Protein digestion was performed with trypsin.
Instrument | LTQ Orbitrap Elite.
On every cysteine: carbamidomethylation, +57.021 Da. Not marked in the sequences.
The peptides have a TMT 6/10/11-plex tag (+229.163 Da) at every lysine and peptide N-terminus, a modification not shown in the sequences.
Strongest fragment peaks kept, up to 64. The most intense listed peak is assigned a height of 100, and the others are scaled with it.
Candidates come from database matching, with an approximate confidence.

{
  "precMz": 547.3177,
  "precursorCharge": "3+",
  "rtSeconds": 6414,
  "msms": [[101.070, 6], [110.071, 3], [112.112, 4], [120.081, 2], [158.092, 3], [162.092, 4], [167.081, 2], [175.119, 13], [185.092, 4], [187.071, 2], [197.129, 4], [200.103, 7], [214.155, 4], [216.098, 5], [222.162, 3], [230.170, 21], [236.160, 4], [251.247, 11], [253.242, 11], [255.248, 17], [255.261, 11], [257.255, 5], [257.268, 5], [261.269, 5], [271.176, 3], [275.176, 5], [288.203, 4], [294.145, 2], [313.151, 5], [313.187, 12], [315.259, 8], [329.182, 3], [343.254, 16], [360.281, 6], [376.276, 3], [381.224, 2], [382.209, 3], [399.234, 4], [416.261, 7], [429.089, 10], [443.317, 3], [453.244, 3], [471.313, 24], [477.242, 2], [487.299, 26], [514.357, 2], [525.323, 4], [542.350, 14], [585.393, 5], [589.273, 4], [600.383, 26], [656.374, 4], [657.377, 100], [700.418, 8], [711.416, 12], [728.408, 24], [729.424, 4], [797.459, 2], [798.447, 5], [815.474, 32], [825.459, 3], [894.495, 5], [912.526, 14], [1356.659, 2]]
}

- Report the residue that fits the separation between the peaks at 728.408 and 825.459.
  The spacing comes out at 97.051. That corresponds to proline (P), residue mass 97.053.

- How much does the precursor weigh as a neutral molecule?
  Computed: 1638.931 Da. Method: (m/z − 1.00728) × 3.

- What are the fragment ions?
  175.119 = y1+, 288.203 = y2+, 416.261 = y3+, 487.299 = y4+, 600.383 = y5+, 815.474 = y7+, 912.526 = y8+, 343.254 = b1+, 471.313 = b2+, 542.350 = b3+, 657.377 = b4+, 728.408 = b5+, 825.459 = b6+, 158.092 = y1-NH3+, 271.176 = y2-NH3+, 399.234 = y3-NH3+, 711.416 = y6-NH3+, 797.459 = y7-H2O+, 798.447 = y7-NH3+, 525.323 = b3-NH3+, 894.495 = b7-H2O+, 315.259 = a1+, 443.317 = a2+, 514.357 = a3+, 700.418 = a5+, 167.081 = internal-PS-H2O, 185.092 = internal-PS, 187.071 = internal-AD, 200.103 = internal-QA, 216.098 = internal-SQ, 313.151 = internal-PSQ, 313.187 = internal-QLA, 329.182 = internal-SQL, 101.070 = imm(Q), 230.170 = intact tag

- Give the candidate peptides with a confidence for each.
  LQADAPSQLAQIR
Reliability: almost certain
Competing matches: none

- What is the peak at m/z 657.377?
  The peak at m/z 657.377 comes from b4+, that is, the first 4 residues (LQAD), charge 1+.

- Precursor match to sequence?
  The deviation from the calculated m/z of 547.3158 is +3.4 ppm.

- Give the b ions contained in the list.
  b1, b2, b3, b4, b5 and b6.

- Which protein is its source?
  Apolipoprotein A-Ib (A0A3Q2D4Y7), residues 21 to 33.